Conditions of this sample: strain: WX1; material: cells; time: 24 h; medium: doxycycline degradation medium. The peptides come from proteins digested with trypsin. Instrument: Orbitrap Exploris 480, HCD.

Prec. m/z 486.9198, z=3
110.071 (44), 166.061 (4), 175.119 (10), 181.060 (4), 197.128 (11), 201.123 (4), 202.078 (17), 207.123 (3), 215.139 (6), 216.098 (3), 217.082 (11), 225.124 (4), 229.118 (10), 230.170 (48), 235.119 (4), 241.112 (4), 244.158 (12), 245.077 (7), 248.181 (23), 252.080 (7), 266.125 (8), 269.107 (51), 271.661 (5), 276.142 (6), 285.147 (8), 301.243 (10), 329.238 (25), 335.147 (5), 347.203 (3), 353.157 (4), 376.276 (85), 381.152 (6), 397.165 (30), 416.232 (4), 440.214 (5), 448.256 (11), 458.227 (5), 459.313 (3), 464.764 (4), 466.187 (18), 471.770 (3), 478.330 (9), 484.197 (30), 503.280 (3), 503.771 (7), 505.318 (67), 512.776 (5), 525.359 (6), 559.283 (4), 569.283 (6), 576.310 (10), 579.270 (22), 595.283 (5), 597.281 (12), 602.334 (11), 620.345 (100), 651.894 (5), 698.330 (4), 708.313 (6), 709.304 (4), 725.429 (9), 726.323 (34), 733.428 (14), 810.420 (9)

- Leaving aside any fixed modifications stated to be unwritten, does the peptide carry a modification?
  Yes, it carries a TMT 6/10/11-plex tag on K10.

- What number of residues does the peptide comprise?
  Residues: 10.

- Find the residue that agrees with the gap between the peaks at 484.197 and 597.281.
  Observed difference: 113.084. Matching residue: leucine or isoleucine (L/I). Residue mass: 113.084.

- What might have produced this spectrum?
  MHQSIEIDEK(+229.16)
Confidence: 99%

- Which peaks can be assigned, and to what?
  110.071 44 imm. H
166.061 4 none
175.119 10 none
181.060 4 none
197.128 11 none
201.123 4 internal SI
202.078 17 none
207.123 3 none
215.139 6 none
216.098 3 internal QS
217.082 11 internal DE-CO
225.124 4 none
229.118 10 internal ID
230.170 48 cleaved tag
235.119 4 none
241.112 4 a2
244.158 12 y2-H2O++
245.077 7 internal DE
248.181 23 none
252.080 7 none
266.125 8 internal HQ
269.107 51 b2
271.661 5 none
276.142 6 none
285.147 8 none
301.243 10 none
329.238 25 none
335.147 5 internal HQS-H2O
347.203 3 none
353.157 4 internal HQS
376.276 85 y1
381.152 6 none
397.165 30 b3
416.232 4 none
440.214 5 none
448.256 11 none
458.227 5 internal QSIE
459.313 3 none
464.764 4 none
466.187 18 b4-H2O
471.770 3 none
478.330 9 none
484.197 30 b4
503.280 3 none
503.771 7 none
505.318 67 y2
512.776 5 none
525.359 6 none
559.283 4 none
569.283 6 a5
576.310 10 none
579.270 22 b5-H2O
595.283 5 none
597.281 12 b5
602.334 11 y3-H2O
620.345 100 y3
651.894 5 none
698.330 4 a6
708.313 6 b6-H2O
709.304 4 b6-NH3
725.429 9 none
726.323 34 b6
733.428 14 y4
810.420 9 none

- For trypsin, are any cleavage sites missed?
  The peptide contains none.

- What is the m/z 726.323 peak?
  m/z 726.323 = b6; the first 6 residues (MHQSIE), charge 1+.